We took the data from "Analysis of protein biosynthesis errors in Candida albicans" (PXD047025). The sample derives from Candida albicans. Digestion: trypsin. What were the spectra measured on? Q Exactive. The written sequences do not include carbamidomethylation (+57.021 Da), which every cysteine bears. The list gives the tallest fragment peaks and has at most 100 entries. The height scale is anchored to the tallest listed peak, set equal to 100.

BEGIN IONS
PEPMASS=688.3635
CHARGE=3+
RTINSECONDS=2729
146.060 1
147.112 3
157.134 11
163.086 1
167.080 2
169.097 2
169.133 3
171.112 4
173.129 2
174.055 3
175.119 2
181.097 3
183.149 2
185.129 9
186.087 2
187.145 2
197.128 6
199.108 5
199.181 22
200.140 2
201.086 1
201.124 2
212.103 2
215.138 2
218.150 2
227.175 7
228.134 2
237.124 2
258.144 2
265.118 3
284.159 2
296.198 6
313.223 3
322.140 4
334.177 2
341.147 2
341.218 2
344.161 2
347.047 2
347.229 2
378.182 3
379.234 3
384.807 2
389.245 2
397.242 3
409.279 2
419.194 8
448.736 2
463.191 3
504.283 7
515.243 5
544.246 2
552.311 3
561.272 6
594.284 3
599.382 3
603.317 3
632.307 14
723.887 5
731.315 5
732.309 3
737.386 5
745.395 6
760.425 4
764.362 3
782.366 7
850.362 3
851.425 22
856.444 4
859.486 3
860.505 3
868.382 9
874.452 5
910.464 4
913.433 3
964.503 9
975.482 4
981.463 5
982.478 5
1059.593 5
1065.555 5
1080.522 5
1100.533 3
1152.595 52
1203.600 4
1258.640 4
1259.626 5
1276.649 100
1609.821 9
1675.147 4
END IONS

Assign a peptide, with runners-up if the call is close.
1. AIAPTYGIPVVLHTDHCAK (near certain)

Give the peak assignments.
147.11  y1+
157.13  a2+
185.13  b2+
200.14  y2-H2O+
201.12  y2-NH3+
218.15  y2+
296.20  int(PVV)
322.14  int(TYG)
334.18  int(YGI)
378.18  y3+
409.28  int(IPVV)
419.19  int(PTYG)
515.24  y4+
723.89  y13++
731.32  y6+
850.36  y7-H2O+
868.38  y7+
981.46  y8+
1080.52  y9+
1258.64  y11-H2O+
1259.63  y11-NH3+
1276.65  y11+
1609.82  y14+